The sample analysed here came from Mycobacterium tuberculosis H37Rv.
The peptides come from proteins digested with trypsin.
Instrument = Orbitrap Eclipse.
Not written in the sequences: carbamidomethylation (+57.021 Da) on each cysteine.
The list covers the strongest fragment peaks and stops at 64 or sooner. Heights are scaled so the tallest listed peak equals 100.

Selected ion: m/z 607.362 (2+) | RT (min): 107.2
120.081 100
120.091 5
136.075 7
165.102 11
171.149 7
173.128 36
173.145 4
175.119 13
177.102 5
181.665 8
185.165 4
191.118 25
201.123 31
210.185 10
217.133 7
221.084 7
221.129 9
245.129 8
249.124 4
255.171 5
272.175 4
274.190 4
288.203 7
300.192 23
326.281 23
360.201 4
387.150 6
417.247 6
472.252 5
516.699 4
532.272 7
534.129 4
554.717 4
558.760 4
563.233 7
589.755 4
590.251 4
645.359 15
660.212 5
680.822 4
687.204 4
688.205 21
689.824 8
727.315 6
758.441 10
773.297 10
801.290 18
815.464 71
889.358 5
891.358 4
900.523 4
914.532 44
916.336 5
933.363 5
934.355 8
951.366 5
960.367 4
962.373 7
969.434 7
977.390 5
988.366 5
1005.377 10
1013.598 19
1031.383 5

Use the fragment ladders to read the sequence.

Taking the precursor at m/z 607.362 with its charge of 2+, we get a neutral mass of 1212.709 Da.

y-ion series, C-terminus onward, starting at 19.018 (water plus a proton):
y1 175.119: +156.101 = R
y2 288.203: +113.084 = L/I
y3 417.247: +129.044 = E
y4 532.272: +115.025 = D
y5 645.359: +113.087 = L/I
y6 758.441: +113.082 = L/I
y7 815.464: +57.023 = G
y8 914.532: +99.068 = V
y9 1013.598: +99.066 = V
From the last y ion up to MH+: 200.12 = a gap that could be L/I + S, or T + V

b series from the N-terminal end, starting value H+ (1.007):
b2 201.123: +200.116 = a gap that could be L/I + S, or T + V
b3 300.192: +99.069 = V

Result: <200.116>VVGLLDELR, incomplete where a mass is shown. Mass does not tell L from I, so L stands for either.

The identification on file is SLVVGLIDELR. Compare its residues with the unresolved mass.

- SL: calculated 200.116, observed 200.116
Calculated mass 1212.708 Da; observed 1212.709 Da.

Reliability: secure
Peak assignments: y1 175.119, y2 288.203, y3 417.247, y4 532.272, y5 645.359, y6 758.441, y7 815.464, y8 914.532, y9 1013.598, b2 201.123, b3 300.192, a2 173.128